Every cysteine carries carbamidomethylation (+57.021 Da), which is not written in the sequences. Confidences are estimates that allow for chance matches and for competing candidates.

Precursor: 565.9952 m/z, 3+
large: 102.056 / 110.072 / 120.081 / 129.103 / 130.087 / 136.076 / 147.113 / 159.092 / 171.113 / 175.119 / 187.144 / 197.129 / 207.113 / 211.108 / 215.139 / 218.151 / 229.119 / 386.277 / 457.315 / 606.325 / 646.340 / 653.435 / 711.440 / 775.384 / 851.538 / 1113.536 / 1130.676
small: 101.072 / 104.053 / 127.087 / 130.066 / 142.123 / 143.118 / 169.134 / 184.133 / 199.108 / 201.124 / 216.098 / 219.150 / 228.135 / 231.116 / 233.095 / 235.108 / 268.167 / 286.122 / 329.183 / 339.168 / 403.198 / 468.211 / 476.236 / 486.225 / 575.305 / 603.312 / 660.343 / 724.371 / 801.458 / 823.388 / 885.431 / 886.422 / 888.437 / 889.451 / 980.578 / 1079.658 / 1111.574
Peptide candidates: {"LTATMVVEPTPVAPK(me)K": "90%"}
Modified residues: methylation on K15; Matched intensity: 39%; Backbone bonds with an ion: 8 of 15; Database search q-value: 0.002; Taxon: Trypanosoma brucei; Measured neutral mass: 1694.964 Da; Order taken from the database: L1-T2, A3-V6, P9-T10, P11-V12, P14-K15
Peak labels: immonium E = 102.056, immonium M = 104.053, y1-H2O = 129.103, y1-NH3 = 130.087, y1 = 147.113, a2 = 187.144, b2-H2O = 197.129, b2 = 215.139, b3-H2O = 268.167, y3 = 386.277, y4 = 457.315, y6 = 653.435, y8 = 851.538, y9 = 980.578, y10 = 1079.658

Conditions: Species: Trypanosoma brucei. Conditions of this sample: material: cells; time: bloodstream form. Proteolytic enzyme: trypsin. Which instrument? Q Exactive. Fragments with a clear isotope pattern were recalculated as singly charged ions.